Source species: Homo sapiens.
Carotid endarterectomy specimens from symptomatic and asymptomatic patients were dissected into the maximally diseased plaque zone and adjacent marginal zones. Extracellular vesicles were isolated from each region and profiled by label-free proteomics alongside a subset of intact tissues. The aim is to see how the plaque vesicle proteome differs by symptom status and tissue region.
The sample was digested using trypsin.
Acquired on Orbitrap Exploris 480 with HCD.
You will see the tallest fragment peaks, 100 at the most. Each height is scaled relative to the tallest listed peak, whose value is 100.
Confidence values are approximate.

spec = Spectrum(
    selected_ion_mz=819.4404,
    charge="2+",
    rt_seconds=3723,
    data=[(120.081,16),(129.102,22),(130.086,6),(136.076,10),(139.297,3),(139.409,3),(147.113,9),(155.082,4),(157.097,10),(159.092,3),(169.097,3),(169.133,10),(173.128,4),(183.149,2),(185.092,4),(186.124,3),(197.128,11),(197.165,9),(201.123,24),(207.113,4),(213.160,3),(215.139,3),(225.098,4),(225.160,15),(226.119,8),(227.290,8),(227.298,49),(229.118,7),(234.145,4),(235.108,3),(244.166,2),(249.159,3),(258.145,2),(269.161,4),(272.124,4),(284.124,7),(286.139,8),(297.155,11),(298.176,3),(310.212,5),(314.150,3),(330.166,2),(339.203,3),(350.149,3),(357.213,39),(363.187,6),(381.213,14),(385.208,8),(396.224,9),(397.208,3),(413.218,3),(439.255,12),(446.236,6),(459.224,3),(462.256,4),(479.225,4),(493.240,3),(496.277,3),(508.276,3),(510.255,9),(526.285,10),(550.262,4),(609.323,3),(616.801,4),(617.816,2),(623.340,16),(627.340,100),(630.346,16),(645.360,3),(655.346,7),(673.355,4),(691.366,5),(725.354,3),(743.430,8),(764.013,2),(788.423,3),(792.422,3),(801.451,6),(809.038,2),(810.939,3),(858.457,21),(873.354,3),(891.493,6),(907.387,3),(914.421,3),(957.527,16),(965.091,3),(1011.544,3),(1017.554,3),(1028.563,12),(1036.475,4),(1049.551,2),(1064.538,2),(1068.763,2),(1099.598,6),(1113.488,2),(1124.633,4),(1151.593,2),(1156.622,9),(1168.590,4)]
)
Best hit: GVN[+0.9840]LPGAAVDLPAVSEK (prob. 99%)
Modifications: deamidation on N3
Formula: C72H120N18O25
Protein: Pyruvate kinase PKM (PKM, P14618)
Species: Homo sapiens
Measured neutral mass: 1636.866 Da
Residues whose order the peaks leave open: G1-V2, P12-A13, S15-E16
Labelled peaks:
129.102: a2
130.086: y1-NH3
147.113: y1
157.097: b2
226.119: internal PGA
258.145: y2-H2O
272.124: b3
286.139: internal AVD
297.155: internal PGAA
339.203: internal LPGA
357.213: a4
363.187: y3
385.208: b4
396.224: internal PGAAV
397.208: internal DLPA
462.256: y4
627.340: y13++
630.346: y6
743.430: y7
858.457: y8
957.527: y9
1011.544: y10-NH3
1028.563: y10
1099.598: y11
1156.622: y12